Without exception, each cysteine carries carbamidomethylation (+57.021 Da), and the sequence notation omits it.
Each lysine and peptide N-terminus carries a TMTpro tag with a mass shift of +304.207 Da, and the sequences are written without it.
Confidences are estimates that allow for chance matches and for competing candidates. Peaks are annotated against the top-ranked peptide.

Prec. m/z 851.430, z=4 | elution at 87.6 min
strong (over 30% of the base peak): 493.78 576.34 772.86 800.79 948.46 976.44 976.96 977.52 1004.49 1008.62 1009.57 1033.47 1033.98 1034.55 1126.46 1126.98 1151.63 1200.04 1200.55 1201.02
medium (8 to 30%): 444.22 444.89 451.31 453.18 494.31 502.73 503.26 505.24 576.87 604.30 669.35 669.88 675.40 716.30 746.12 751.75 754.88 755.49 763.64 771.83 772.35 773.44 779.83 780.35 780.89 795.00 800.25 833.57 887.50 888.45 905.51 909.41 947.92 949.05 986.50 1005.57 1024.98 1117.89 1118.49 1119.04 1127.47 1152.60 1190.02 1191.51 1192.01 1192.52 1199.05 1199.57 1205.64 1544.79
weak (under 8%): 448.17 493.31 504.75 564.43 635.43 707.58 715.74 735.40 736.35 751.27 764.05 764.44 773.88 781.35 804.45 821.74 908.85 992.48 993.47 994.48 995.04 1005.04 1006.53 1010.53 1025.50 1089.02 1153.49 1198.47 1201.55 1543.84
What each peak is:
m/z 993.47: y10
m/z 1205.64: y12 +PD
m/z 772.35: y15(2+) +AEH
m/z 821.74: y16(2+) +V
m/z 948.46: y19(2+) +PVG
m/z 976.96: y20(2+) +G
m/z 1033.98: y21(2+) +N
m/z 1126.98: y22(2+) +W
m/z 1200.55: y23(2+) +F
m/z 800.79: y23(3+)
m/z 833.57: y24(3+) +V
m/z 604.30: b3 +IAD
m/z 675.40: b4 +A
m/z 804.45: b5 +E
m/z 905.51: b6 +T
m/z 1004.49: b7 +V
m/z 1151.63: b8 +F
m/z 887.50: b6-H2O
m/z 986.50: b7-H2O
m/z 576.34: a3
m/z 888.45: b6-H2O M+1
m/z 994.48: y10 M+1
m/z 1152.60: b8 M+1
Proposed sequence: IADAETVFWNGPVGVAEHPDYANGTAAVAR
Estimated probability: 98%
Competing matches: n/a
Mods: only the fixed ones
Elemental formula: C146[13C]7H229N39[15N]2O47
Monoisotopic mass: 3401.6965 Da
Bond coverage: 13 of 29
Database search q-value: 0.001
Source protein: Phosphoglycerate kinase (pgk, A0A291Q5S5)
Species: Streptomyces formicae
Neutral mass: 3401.691 Da

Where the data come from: Taxon: Streptomyces formicae. Sample conditions: material: whole-cell biomass; medium: SFM agar; time: 5 days growth. Enzymatic digestion was performed using trypsin. Spectra were acquired by CID fragmentation; the instrument was Orbitrap Eclipse. MS2 resolution: low (0.5 m/z tolerance).